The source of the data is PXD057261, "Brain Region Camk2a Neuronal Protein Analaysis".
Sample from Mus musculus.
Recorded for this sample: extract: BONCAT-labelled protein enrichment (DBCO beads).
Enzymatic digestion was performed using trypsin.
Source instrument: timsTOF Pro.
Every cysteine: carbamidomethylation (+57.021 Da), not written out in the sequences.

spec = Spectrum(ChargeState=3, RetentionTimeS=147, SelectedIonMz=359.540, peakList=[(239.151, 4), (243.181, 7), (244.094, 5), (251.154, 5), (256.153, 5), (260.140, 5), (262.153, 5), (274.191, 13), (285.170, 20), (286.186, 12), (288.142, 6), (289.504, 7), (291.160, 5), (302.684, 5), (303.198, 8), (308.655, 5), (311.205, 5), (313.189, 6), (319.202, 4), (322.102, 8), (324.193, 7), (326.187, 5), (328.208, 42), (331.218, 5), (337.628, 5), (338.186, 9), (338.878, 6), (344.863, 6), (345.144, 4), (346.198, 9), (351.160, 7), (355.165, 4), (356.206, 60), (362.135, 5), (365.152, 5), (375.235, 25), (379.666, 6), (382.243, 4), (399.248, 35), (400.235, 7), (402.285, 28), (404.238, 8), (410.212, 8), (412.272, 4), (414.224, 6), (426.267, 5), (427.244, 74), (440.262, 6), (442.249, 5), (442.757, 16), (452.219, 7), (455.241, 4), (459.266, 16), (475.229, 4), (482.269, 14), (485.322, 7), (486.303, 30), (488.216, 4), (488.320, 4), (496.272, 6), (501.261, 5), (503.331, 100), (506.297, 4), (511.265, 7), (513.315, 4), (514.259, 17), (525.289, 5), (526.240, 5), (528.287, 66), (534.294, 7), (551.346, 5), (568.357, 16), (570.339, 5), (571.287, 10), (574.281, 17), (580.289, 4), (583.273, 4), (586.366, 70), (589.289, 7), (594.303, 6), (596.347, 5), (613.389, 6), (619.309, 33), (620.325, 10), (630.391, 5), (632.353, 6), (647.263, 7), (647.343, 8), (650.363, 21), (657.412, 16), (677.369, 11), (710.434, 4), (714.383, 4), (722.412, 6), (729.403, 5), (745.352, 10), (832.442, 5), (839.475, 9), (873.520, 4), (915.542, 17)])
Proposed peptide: RQAAM[Oxidation]TVRK (confidence 0.98)
PTMs: oxidation on M5
Chemical formula: C43H81N17O13S
Explained intensity: 39%
Backbone bonds with an ion: 5 of 8
Source protein: Rho guanine nucleotide exchange factor 9 (Arhgef9, Q3UTH8)
Location: 443-451
Species: Mus musculus
Measured neutral mass: 1075.598 Da
Explained peaks: y4 (503.331); b4 (427.244); b3 (356.206); a3 (328.208); a4 (399.248); y4-NH3 (486.303); y3 (402.285); y5 (650.363); b2 (285.170); b5 (574.281); y6-CH4SO (657.412); y2-NH3 (286.186); y4-H2O (485.322); y5-H2O (632.353)